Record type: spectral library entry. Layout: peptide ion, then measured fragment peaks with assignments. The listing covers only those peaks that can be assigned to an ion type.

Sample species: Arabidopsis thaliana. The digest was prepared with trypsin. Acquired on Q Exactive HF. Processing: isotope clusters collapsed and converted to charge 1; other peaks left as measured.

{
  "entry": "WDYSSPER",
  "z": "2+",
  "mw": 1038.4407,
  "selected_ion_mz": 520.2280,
  "data": [[84.05, 47, "immonium E-H2O"], [88.04, 29, "immonium D"], [102.06, 34, "immonium E"], [136.08, 741, "immonium Y"], [159.09, 886, "immonium W"], [175.12, 263, "y(1)+"], [274.12, 90, "a(2)+"], [302.11, 352, "b(2)+"], [384.19, 99, "y(3)-NH3+"], [401.21, 308, "y(3)+"], [465.18, 27, "b(3)+"], [488.24, 333, "y(4)+"], [575.28, 716, "y(5)+"], [738.34, 999, "y(6)+"], [853.37, 626, "y(7)+"]]
}
Probability correct: 0.99

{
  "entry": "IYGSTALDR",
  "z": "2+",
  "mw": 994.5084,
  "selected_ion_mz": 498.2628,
  "data": [[74.06, 62, "immonium T"], [86.10, 999, "immonium L/I"], [136.08, 593, "immonium Y"], [175.12, 233, "y(1)+"], [249.16, 557, "a(2)+"], [277.15, 120, "b(2)+"], [403.23, 26, "y(3)+"], [474.27, 45, "y(4)+"], [575.32, 45, "y(5)+"], [662.35, 55, "y(6)+"], [719.37, 713, "y(7)+"], [882.43, 258, "y(8)+"]]
}
Probability correct: 0.99

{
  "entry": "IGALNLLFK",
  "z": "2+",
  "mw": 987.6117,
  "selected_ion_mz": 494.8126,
  "data": [[84.08, 42, "immonium K-NH3"], [86.10, 999, "immonium L/I"], [120.08, 44, "immonium F"], [129.10, 42, "y(1)-H2O+"], [130.09, 35, "y(1)-NH3+"], [143.12, 46, "a(2)+"], [147.11, 72, "y(1)+"], [171.11, 177, "b(2)+"], [228.13, 26, "int LN"], [242.15, 65, "b(3)+"], [294.18, 71, "y(2)+"], [299.17, 13, "int ALN"], [341.22, 30, "int LNL"], [356.19, 15, "int GALN"], [407.27, 37, "y(3)+"], [412.26, 18, "int ALNL"], [441.28, 11, "a(5)+"], [452.25, 31, "b(5)-NH3+"], [469.28, 29, "b(5)+"], [520.35, 19, "y(4)+"], [565.34, 20, "b(6)-NH3+"], [582.36, 14, "b(6)+"], [634.39, 54, "y(5)+"], [747.47, 56, "y(6)+"], [818.51, 74, "y(7)+"], [875.53, 306, "y(8)+"]]
}
Probability correct: 0.99

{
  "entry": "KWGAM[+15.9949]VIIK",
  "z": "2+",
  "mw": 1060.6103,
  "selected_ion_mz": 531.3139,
  "data": [[84.08, 670, "immonium K-NH3"], [86.10, 691, "immonium L/I"], [101.11, 69, "a(1)+"], [129.10, 986, "y(1)-H2O+"], [130.09, 160, "y(1)-NH3+"], [147.11, 345, "y(1)+"], [159.09, 159, "immonium W"], [242.19, 19, "y(2)-H2O+"], [260.20, 190, "y(2)+"], [276.10, 40, "int GAM[+15.9949]"], [295.64, 38, "b(5)++"], [298.15, 149, "b(2)-NH3+"], [315.18, 40, "b(2)+"], [345.17, 17, "b(6)++"], [373.28, 41, "y(3)+"], [375.17, 52, "int GAM[+15.9949]V"], [458.75, 48, "y(8)-NH3++"], [590.27, 37, "b(5)+"], [625.35, 21, "b(6)-CH4SO+"], [683.44, 162, "y(7)-CH4SO+"], [689.34, 127, "b(6)+"], [747.44, 349, "y(7)+"], [774.43, 20, "a(7)+"], [802.43, 106, "b(7)+"], [869.52, 192, "y(8)-CH4SO+"], [915.50, 44, "b(8)+"], [933.52, 274, "y(8)+"], [1061.62, 999, "prec+"]]
}
Probability correct: 0.99